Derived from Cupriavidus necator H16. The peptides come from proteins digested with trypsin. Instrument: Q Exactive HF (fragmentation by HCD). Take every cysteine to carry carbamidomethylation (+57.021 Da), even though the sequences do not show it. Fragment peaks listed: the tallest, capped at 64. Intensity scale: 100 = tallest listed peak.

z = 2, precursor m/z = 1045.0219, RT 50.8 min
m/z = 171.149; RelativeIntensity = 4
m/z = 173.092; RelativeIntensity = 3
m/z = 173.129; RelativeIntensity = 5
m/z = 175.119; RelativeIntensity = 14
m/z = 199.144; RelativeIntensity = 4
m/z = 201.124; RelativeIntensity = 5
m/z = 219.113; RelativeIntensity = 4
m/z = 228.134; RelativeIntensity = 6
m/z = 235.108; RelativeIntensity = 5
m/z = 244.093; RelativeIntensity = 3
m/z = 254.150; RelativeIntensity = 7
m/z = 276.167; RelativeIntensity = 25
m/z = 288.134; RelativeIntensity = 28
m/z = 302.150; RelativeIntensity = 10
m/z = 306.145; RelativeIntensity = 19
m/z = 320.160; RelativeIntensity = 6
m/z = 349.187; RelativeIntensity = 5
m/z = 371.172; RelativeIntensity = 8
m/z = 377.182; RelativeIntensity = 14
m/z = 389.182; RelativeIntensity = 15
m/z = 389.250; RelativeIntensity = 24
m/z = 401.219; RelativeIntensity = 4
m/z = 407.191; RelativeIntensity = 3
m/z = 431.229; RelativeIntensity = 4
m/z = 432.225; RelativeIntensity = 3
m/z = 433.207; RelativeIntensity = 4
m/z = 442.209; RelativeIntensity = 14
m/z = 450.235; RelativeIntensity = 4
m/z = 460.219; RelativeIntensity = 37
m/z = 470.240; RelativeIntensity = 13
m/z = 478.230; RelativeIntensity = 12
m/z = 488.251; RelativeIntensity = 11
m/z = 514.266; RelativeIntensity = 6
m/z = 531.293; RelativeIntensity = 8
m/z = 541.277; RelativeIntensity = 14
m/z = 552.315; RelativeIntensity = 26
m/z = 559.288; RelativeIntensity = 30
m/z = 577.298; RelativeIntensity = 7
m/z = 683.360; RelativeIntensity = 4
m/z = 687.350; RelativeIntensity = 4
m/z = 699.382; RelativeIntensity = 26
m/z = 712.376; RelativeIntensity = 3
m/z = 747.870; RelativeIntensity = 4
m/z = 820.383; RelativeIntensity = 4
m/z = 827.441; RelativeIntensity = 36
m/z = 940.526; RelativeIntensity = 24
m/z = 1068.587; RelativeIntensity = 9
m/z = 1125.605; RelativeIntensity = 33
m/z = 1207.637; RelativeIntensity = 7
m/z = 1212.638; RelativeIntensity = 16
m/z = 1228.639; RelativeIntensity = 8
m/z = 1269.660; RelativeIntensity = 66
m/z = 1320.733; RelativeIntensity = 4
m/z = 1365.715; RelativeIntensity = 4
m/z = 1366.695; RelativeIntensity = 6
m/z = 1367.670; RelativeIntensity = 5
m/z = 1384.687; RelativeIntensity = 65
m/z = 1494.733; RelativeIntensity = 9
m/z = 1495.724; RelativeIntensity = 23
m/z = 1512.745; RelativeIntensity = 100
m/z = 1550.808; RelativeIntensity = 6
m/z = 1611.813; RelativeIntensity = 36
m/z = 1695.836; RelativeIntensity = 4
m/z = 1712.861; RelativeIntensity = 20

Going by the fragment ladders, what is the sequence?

The uncharged mass of the precursor at m/z 1045.0219 (2+) is 2088.029 Da.

y series (read from the C-terminus; start 19.018, water plus a proton):
y1 175.119: +156.101 = R
y2 276.167: +101.048 = T
y3 389.250: +113.083 = L/I
y4 552.315: +163.065 = Y
y5 699.382: +147.067 = F
y6 827.441: +128.059 = Q
y7 940.526: +113.085 = L/I
y8 1068.587: +128.061 = Q
y9 1125.605: +57.018 = G
y10 1212.638: +87.033 = S
y11 1269.660: +57.022 = G
y12 1384.687: +115.027 = D
y13 1512.745: +128.058 = Q
y14 1611.813: +99.068 = V
y15 1712.861: +101.048 = T
Interval from the last y ion to the full peptide (MH+): 376.18 = a stretch that the mass alone does not identify

b-ion series, N-terminus onward, starting at 1.007 (a proton):
b? 306.145: +305.138 = a stretch that the mass alone does not identify
b? 377.182: +71.037 = A
b? 478.230: +101.048 = T
b? 577.298: +99.068 = V
b? 820.383: +243.085 = a gap that fits D + Q, or E + N, or G + W (order open)

Result: [305.138 Da]ATVQDGSGQLQFYLTR, incomplete where a mass is shown. L = Leu or Ile.

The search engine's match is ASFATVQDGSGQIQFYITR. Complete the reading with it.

- ASF: calculated 305.138, observed 305.138
Its calculated mass is 2088.028 Da, and the precursor gives 2088.029.

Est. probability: 99%
Peak identities:
AT internal	173.092
TV-CO internal	173.129
y1	175.119
TV internal	201.124
FA internal	219.113
VQ internal	228.134
SF internal	235.108
QD internal	244.093
y2	276.167
b3-H2O	288.134
FAT-H2O internal	302.150
b3	306.145
FAT internal	320.160
a4	349.187
b4	377.182
y3	389.250
SFAT internal	407.191
a5	450.235
b5-H2O	460.219
b5	478.230
y4	552.315
b6-H2O	559.288
b6	577.298
b7-H2O	687.350
y5	699.382
y13-H2O(2+)	747.870
b8	820.383
y6	827.441
y7	940.526
y8	1068.587
y9	1125.605
y10	1212.638
y11	1269.660
y12-NH3	1367.670
y12	1384.687
y13-H2O	1494.733
y13-NH3	1495.724
y13	1512.745
y14	1611.813
y15-NH3	1695.836
y15	1712.861